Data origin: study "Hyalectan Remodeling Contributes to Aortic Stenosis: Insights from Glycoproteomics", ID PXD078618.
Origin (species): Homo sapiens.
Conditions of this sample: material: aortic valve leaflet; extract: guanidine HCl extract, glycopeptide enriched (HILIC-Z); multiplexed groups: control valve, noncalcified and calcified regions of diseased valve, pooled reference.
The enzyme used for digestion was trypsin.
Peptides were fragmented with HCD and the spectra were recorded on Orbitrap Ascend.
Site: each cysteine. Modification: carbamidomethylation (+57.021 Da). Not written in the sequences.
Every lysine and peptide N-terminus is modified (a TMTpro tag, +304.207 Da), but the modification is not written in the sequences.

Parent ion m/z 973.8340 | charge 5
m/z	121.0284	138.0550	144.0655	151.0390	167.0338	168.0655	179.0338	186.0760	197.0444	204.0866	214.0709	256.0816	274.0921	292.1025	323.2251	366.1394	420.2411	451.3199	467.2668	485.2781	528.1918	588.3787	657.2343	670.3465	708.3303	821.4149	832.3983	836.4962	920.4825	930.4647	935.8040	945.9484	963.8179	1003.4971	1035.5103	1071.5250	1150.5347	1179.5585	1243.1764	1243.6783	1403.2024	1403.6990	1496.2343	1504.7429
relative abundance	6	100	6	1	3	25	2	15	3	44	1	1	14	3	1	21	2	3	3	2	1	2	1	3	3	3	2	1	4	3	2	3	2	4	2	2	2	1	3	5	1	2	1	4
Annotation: {"451.3199": "y1", "588.3787": "y2", "836.4962": "y4", "420.2411": "b1", "708.3303": "b3", "821.4149": "b4", "920.4825": "b5", "1035.5103": "b6", "1150.5347": "b7", "138.0550": "HexNAc fragment", "144.0655": "HexNAc fragment", "168.0655": "HexNAc-2H2O", "186.0760": "HexNAc-H2O", "204.0866": "HexNAc", "274.0921": "NeuAc-H2O", "292.1025": "NeuAc", "366.1394": "HexHexNAc", "528.1918": "Hex2HexNAc", "657.2343": "HexHexNAcNeuAc", "935.8040": "Y0^3", "1003.4971": "Y1^3", "1403.2024": "Y0^2", "1504.7429": "Y1^2", "1403.6990": "Y0^2 M+1"}
Peptide: DQCIVDDITYNVNDTFHK plus an N-glycan near 2060 Da; its composition is open
ID confidence: fairly high, 90%
Runners-up: n/a